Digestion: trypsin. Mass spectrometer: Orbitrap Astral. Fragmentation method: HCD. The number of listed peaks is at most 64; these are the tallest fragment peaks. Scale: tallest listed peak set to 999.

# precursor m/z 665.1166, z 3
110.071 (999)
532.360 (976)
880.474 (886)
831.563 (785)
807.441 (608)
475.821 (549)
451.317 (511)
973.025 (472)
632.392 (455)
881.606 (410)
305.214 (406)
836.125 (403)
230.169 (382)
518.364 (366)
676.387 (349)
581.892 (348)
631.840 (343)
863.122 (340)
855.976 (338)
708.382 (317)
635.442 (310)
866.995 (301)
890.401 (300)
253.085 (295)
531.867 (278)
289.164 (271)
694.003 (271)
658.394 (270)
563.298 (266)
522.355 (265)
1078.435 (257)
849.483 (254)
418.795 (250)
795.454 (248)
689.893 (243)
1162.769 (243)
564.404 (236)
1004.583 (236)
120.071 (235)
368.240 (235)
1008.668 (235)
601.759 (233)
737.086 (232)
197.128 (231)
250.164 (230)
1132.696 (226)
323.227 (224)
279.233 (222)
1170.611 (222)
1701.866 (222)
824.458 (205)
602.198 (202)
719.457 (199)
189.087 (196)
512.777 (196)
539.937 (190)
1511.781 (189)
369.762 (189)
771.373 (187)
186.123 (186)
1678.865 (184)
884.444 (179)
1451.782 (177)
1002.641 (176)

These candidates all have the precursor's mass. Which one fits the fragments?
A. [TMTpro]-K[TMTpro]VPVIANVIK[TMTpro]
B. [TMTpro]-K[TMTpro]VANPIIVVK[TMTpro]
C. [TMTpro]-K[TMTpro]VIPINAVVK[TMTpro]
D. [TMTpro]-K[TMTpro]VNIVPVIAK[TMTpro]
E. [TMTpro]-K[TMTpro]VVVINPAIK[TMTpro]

D.

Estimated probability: 99%
Identified fragments: 451.32 y_1+, 522.36 y_2+, 635.44 y_3+, 831.56 y_5+, 418.80 b_2++, 475.82 b_3++, 532.36 b_4++, 1162.77 b_5+, 581.89 b_5++, 305.21 intact tag